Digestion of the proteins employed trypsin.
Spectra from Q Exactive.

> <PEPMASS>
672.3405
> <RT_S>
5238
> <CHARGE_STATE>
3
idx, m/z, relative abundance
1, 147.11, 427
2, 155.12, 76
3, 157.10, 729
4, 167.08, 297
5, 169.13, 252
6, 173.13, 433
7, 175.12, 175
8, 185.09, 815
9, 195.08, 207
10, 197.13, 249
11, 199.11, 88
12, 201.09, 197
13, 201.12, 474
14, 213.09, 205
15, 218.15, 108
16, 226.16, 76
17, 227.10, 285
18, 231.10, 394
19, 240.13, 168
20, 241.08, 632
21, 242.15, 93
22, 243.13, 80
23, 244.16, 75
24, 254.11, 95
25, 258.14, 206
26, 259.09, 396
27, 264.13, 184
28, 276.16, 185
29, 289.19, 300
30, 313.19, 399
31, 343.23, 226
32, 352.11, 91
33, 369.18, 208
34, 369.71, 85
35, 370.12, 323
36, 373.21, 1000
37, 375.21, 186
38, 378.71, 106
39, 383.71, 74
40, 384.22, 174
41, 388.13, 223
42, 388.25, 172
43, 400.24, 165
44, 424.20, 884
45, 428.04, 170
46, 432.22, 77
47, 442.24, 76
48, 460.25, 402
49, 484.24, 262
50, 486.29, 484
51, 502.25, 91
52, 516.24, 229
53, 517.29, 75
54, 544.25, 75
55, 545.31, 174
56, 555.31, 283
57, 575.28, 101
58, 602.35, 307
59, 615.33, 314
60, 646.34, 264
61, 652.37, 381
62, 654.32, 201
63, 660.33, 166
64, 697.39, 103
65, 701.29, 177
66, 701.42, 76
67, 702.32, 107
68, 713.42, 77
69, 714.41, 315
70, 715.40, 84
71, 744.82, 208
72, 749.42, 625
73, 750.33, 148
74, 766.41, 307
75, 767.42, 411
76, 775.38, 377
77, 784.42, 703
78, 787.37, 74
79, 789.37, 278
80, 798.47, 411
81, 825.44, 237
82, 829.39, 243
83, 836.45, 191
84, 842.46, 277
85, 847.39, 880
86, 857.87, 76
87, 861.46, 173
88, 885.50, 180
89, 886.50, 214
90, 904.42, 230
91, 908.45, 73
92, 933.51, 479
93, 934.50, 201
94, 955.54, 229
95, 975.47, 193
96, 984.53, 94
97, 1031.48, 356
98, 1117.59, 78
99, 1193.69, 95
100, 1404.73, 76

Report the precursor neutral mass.
Computed: 2014.000 Da. Method: (m/z − 1.00728) × 3.

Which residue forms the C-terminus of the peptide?
That is lysine (K).

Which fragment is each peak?
147.11  y1
173.13  a2
201.12  b2
258.14  y2-18
276.16  y2
313.19  int(PSK)
369.18  int(SPSP)
375.21  y7-98^2
383.71  b8-18^2
424.20  y7^2
486.29  y4
516.24  y9^2
555.31  y5-98
652.37  y6-98
697.39  b7
701.29  int(PPS(+79.97)PLE)
749.42  y7-98
750.33  y6
766.41  b8-18
784.42  b8
829.39  y7-18
836.45  y8-98
847.39  y7
933.51  y9-98
984.53  b10
1031.48  y9
1404.73  y14-98

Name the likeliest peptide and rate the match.
LSPSKSPSLSPSPPS(+79.97)PLEK
Estimated confidence: 0.99

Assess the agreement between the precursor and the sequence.
The calculated m/z equals 672.3414; accordingly, the error equals -1.3 ppm.

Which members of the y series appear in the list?
y1, y2, y4, y6, y7 and y9.